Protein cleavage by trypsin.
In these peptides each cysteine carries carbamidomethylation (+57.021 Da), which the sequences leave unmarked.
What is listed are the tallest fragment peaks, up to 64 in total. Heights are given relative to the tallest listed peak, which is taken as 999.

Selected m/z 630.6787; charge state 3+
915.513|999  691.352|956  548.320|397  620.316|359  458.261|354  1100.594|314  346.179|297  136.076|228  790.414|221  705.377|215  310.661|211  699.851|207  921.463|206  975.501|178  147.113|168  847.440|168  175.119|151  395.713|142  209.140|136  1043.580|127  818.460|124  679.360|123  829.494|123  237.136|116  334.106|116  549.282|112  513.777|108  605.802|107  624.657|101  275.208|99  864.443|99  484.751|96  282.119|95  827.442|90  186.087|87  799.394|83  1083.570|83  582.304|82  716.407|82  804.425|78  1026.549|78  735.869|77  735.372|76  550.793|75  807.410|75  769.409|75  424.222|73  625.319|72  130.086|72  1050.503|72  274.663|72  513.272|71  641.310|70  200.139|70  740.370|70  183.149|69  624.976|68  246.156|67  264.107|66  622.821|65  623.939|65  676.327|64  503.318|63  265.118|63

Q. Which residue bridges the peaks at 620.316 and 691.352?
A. It works out to 71.036, which fits alanine (A) (residue mass 71.037).

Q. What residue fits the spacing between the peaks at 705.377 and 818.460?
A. The peaks are 113.083 apart, matching leucine or isoleucine (L/I) with residue mass 113.084.

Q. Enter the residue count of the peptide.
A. Residues: 19.

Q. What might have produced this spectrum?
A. HVSPAGAAVGQPLSDVEKK
Probability correct: 90%
Alternative assignments: none in contention

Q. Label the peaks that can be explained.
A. 915.513 y8, 691.352 b8, 620.316 b7, 458.261 y8++, 1100.594 y10, 346.179 b8++, 790.414 b9, 705.377 y6, 310.661 b7++, 975.501 b11, 147.113 y1, 847.440 b10, 395.713 b9++, 209.140 a2, 1043.580 y9, 818.460 y7, 237.136 b2, 549.282 b6, 513.777 y9-NH3++, 275.208 y2, 827.442 y17++, 186.087 internal-GQ, 799.394 b17-H2O++, 1083.570 y10-NH3, 1026.549 y9-NH3, 735.869 b16-NH3++ isotope, 735.372 b16-NH3++, 424.222 b10++, 130.086 y1-NH3, 641.310 internal-PLSDVE, 503.318 y4
Likely also present: SGHKKPGFEGGQMPLYR, charge 3, m/z 630.32; its peaks: 175.119 y1, 282.119 b3, 548.320 y4, 679.360 y5, 864.443 y7, 921.463 y8, 1050.503 y9